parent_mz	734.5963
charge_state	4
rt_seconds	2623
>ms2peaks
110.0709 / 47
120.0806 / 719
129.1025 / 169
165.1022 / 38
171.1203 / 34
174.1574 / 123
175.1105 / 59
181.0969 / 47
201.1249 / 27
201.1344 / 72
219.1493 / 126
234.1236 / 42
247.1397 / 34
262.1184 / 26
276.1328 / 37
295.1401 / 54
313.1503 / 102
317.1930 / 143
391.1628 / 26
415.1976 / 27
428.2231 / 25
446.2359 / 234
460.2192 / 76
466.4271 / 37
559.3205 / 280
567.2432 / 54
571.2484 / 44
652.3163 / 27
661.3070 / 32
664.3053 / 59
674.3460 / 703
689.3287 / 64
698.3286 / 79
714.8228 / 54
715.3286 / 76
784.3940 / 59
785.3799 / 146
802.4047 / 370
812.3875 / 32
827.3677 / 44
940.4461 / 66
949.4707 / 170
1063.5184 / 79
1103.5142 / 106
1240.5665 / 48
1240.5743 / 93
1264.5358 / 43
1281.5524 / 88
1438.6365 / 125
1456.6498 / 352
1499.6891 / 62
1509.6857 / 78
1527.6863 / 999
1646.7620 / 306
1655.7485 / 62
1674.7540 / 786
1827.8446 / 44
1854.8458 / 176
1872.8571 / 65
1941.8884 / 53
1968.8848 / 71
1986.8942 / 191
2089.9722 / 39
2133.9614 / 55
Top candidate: FVQDAHELYHSEAFPTNFQDLEAAR
Confidence in the match: almost certain, 99%
Mods: none
Theoretical neutral mass: 2934.3573 Da
Error: -0.4 ppm
Intensity explained: 83%
Backbone bonds with an ion: 16 of 24
Measured neutral mass: 2934.356 Da
Stretches of unproven order: F1-H6, P15-T16, A23-R25
Labelled peaks:
| m/z | ion |
|---|---|
| 110.0709 | imm H |
| 120.0806 | imm F |
| 219.1493 | a2 |
| 234.1236 | internal NF-CO |
| 262.1184 | internal NF |
| 276.1328 | internal FQ |
| 295.1401 | internal PTN-H2O |
| 313.1503 | internal PTN |
| 317.1930 | y3 |
| 391.1628 | internal FQD |
| 428.2231 | y4-H2O |
| 446.2359 | y4 |
| 460.2192 | internal FPTN |
| 559.3205 | y5 |
| 664.3053 | b11²⁺ |
| 674.3460 | y6 |
| 698.3286 | b6 |
| 784.3940 | y7-H2O |
| 785.3799 | y7-NH3 |
| 802.4047 | y7 |
| 827.3677 | b7 |
| 940.4461 | b8 |
| 949.4707 | y8 |
| 1063.5184 | y9 |
| 1103.5142 | b9 |
| 1240.5743 | b10 |
| 1438.6365 | b12-H2O |
| 1456.6498 | b12 |
| 1499.6891 | a13 |
| 1509.6857 | b13-H2O |
| 1527.6863 | b13 |
| 1646.7620 | a14 |
| 1674.7540 | b14 |
| 1854.8458 | b16-H2O |
| 1872.8571 | b16 |
| 1968.8848 | b17-H2O |
| 1986.8942 | b17 |
| 2133.9614 | b18 |

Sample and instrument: Proteolysis was carried out with trypsin.